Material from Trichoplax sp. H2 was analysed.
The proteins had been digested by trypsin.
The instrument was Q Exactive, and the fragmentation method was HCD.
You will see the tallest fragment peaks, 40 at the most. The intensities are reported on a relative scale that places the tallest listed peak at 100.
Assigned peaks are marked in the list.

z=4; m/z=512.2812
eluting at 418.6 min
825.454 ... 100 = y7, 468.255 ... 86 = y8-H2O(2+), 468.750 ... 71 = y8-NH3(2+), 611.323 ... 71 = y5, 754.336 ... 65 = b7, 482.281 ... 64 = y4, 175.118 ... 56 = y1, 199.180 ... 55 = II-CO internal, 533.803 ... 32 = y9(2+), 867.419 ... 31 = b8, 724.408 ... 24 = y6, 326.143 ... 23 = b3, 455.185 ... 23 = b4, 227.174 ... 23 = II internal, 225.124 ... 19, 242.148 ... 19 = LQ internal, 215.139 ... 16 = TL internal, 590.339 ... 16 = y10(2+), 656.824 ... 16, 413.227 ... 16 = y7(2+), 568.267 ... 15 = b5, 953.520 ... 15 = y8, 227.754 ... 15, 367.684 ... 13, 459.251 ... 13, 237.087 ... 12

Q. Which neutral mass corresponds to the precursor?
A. Neutral mass = 4 × (m/z − 1.00728) = 2045.096 Da.

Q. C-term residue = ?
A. Arginine (R)

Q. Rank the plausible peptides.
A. STHEIEGIILQTLEGHLR (confidence 99%)

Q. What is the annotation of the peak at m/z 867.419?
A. At m/z 867.419: b8, corresponding to the first 8 residues (STHEIEGI), charge 1+.

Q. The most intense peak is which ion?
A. It is y7 at m/z 825.454: the last 7 residues (TLEGHLR), charge 1+.